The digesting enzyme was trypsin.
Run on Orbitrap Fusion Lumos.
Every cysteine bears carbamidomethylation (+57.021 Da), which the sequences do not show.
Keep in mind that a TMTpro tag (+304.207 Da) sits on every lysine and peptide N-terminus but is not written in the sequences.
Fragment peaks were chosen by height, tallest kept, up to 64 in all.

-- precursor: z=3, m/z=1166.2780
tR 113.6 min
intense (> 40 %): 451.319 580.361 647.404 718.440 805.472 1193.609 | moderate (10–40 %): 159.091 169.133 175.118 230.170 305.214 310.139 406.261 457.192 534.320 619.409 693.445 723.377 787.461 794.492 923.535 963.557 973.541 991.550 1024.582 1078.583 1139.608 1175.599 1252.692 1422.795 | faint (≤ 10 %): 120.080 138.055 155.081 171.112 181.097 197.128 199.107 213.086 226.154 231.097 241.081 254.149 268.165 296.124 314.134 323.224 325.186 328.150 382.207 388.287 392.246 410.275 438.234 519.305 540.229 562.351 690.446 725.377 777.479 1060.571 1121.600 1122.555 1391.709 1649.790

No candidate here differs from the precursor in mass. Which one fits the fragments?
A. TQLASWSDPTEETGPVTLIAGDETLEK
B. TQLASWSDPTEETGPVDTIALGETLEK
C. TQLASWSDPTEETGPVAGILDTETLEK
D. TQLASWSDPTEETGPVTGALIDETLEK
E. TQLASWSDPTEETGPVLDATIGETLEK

It is C, TQLASWSDPTEETGPVAGILDTETLEK.

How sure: 0.99
Assigned peaks: 451.319 (y1), 580.361 (y2), 693.445 (y3), 794.492 (y4), 923.535 (y5), 1024.582 (y6), 1139.608 (y7), 1252.692 (y8), 1422.795 (y10), 406.261 (b1), 534.320 (b2), 647.404 (b3), 718.440 (b4), 805.472 (b5), 991.550 (b6), 1078.583 (b7), 1193.609 (b8), 1391.709 (b10), 1649.790 (b12), 562.351 (y2-H2O), 1121.600 (y7-H2O), 787.461 (b5-H2O), 973.541 (b6-H2O), 1060.571 (b7-H2O), 1175.599 (b8-H2O), 619.409 (a3), 690.446 (a4), 777.479 (a5), 963.557 (a6), 155.081 (int(GP)), 169.133 (int(PV-CO)), 171.112 (int(VA)), 181.097 (int(PT-H2O)), 197.128 (int(PV)), 199.107 (int(PT)), 213.086 (int(DP)), 231.097 (int(TE)), 254.149 (int(GPV)), 268.165 (int(PVA)), 296.124 (int(DPT-H2O)), 310.139 (int(PTE-H2O)), 314.134 (int(DPT)), 325.186 (int(GPVA)), 328.150 (int(PTE)), 457.192 (int(PTEE)), 159.091 (imm W), 305.214 (whole tag)